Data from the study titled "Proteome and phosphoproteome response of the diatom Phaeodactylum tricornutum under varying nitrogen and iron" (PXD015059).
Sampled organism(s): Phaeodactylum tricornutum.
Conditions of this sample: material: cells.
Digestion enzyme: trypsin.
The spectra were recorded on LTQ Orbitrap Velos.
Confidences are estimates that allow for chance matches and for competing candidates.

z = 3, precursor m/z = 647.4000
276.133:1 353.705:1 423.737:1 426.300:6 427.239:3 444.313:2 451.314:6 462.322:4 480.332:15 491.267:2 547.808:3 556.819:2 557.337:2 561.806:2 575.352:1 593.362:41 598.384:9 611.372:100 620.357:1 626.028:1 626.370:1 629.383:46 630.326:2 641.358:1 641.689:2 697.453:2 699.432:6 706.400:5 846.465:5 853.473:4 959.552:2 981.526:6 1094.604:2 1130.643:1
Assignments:
451.314	y1 +K(itraq8)
598.384	y2 +F
697.453	y3 +V
1130.643	b9
Hits:
  (itraq8)-VVGQLQGSGLVFK(itraq8) (90%)
Calculated monoisotopic mass: 1939.1716 Da; Precursor mass error: +3.4 ppm; Backbone bonds with an ion: 4 of 12; Protein's organism: Phaeodactylum tricornutum